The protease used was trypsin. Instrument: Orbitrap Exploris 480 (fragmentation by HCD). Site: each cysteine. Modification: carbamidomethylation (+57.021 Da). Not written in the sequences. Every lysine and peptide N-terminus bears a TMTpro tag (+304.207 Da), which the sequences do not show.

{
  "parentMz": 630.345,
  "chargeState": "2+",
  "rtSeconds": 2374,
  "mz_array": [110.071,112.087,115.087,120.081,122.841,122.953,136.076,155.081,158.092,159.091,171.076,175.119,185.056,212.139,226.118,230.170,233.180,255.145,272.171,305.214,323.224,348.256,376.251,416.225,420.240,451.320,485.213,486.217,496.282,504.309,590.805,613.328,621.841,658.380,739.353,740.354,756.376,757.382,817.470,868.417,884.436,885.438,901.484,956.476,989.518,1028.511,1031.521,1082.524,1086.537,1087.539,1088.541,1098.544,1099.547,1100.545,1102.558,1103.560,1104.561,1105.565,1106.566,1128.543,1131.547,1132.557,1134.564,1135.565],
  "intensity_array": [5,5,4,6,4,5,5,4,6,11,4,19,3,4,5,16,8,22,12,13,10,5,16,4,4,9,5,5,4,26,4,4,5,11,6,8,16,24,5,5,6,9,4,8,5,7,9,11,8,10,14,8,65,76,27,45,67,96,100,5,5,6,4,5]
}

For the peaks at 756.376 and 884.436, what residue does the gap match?
Peak-to-peak difference 128.060; matches glutamine (Q), residue mass 128.059.

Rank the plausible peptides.
AQPGWGSPR, firm

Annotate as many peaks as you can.
175.119: y(1)
272.171: y(2)
416.225: y(4)
756.376: y(7)
884.436: y(8)
376.251: b(1)
504.309: b(2)
658.380: b(4)
901.484: b(6)
158.092: y(1)-NH3
255.145: y(2)-NH3
739.353: y(7)-NH3
348.256: a(1)
112.087: Imm-R-NH3
159.091: Imm-W
305.214: intact tag

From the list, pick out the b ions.
b1, b2, b4 and b6.

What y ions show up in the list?
y1, y2, y4, y7 and y8.

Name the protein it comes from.
Latent-transforming growth factor beta-binding protein 2 (LTBP2, Q14767), residues 88 to 96.

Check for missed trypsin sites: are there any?
No missed cleavages.